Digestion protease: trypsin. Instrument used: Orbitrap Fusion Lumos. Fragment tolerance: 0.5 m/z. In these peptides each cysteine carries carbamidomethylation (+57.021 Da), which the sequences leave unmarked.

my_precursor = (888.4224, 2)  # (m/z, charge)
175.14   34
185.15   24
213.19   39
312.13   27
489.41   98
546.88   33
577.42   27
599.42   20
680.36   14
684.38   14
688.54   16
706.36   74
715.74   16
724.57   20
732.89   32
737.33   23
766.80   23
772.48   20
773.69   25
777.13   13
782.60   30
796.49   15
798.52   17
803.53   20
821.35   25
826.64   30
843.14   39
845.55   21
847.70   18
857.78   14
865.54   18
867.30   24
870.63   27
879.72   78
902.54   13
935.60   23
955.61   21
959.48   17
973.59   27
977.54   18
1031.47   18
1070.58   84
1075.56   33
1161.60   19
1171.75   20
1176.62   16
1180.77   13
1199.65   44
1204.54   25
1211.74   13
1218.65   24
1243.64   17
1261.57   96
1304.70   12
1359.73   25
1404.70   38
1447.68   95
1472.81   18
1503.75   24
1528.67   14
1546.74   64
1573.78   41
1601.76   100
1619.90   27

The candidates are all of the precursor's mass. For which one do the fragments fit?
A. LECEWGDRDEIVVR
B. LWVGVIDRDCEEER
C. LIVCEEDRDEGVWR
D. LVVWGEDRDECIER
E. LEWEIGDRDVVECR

Pick D, LVVWGEDRDECIER. Match counts for b and y ions: 3 for A, 4 for B, 3 for C, 20 for D and 5 for E.

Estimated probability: 99%
Matched peaks:
- 1601.76: b13
- 489.41: y7²⁺
- 1261.57: y10-NH3
- 1070.58: b9
- 879.72: p-H2O²⁺
- 706.36: y5
- 1546.74: y12-NH3
- 1199.65: b10
- 213.19: b2
- 175.14: y1
- 546.88: y8²⁺
- 732.89: y11²⁺
- 782.60: y12²⁺
- 312.13: b3
- 577.42: y4
- 1359.73: b11
- 1204.54: y9-NH3
- 821.35: y6
- 185.15: a2
- 955.61: b8
- 1472.81: b12
- 977.54: y7
- 959.48: y7-H2O
- 680.36: b11²⁺
- 684.38: b6